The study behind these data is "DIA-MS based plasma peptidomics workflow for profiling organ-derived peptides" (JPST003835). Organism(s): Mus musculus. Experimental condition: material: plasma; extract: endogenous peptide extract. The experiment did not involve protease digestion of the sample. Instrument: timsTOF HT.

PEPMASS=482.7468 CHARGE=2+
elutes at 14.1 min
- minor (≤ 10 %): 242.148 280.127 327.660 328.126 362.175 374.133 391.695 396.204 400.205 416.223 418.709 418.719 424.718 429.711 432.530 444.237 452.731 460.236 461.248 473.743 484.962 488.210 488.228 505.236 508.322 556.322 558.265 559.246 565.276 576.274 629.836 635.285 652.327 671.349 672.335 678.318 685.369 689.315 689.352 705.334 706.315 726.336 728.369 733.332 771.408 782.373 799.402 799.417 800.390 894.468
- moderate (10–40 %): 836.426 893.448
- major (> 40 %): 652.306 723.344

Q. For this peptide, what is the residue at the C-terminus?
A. Phenylalanine (F).

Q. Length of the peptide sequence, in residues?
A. Its length is 9 residues.

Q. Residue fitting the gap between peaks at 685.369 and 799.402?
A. It works out to 114.033, which fits asparagine (N) (residue mass 114.043).

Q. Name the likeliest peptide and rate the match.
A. AGLASRENF - near certain, 99%

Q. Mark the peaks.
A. y2 (280.127), y4 (565.276), y5 (652.306), y6 (723.344), y6++ (362.175), y7 (836.426), y7++ (418.719), y8 (893.448), b3 (242.148), b6 (556.322), b7 (685.369), b8 (799.402), b8++ (400.205), y5-NH3 (635.285), y6-H2O (705.334), y6-NH3 (706.315), b8-NH3 (782.373), b8-NH3++ (391.695), a8 (771.408), prec-H2O++ (473.743)

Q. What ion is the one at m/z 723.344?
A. The m/z 723.344 peak is y6, meaning the last 6 residues (ASRENF), charge 1+.

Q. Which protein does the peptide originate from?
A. Supervillin (Svil, Q8K4L3), residues 1366 to 1374.

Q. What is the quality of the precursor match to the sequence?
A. By calculation the m/z is 482.7460, which means an error of +1.7 ppm.